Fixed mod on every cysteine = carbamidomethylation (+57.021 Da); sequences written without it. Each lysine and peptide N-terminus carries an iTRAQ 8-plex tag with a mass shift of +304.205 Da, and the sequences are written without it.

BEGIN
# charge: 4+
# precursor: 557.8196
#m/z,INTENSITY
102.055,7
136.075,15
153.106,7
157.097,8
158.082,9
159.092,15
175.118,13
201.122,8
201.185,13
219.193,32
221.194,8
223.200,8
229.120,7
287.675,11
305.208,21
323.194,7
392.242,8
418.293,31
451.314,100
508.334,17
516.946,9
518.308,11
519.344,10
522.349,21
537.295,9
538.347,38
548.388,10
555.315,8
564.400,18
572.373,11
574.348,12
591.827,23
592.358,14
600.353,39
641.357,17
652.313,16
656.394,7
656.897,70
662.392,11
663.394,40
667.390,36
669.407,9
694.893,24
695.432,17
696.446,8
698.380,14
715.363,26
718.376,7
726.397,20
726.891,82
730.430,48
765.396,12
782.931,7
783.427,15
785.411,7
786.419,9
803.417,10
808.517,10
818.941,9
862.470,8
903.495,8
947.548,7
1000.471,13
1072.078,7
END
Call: SLSALGNVM[Oxidation]EALDRK [near certain, 99%]
Mods: oxidation on M9
Formula: C81[13C]14H166N26[15N]2O30S
Calculated monoisotopic mass: 2227.2456 Da
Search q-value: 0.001
Measured neutral mass: 2227.249 Da
Residues the ladder does not order: E10-R14
Fragment matches:
y(1)	451.314
y(6)++	518.308
y(7)++	591.827
y(8)++	641.357
y(9)++	698.380
y(10)++	726.891
y(11)++	783.427
y(12)++	818.941
y(13)++	862.470
b(1)	392.242
b(3)	592.358
b(4)	663.394
b(7)	947.548
y(10)-CH4SO++	694.893
y(10)-NH3++	718.376
b(3)-H2O	574.348
immonium E	102.055

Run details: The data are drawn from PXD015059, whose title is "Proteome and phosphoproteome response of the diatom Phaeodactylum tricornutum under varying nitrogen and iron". Organism(s): Phaeodactylum tricornutum. Recorded for this sample: material: cells. Peptides were produced with trypsin as the protease. MS used: LTQ Orbitrap Velos.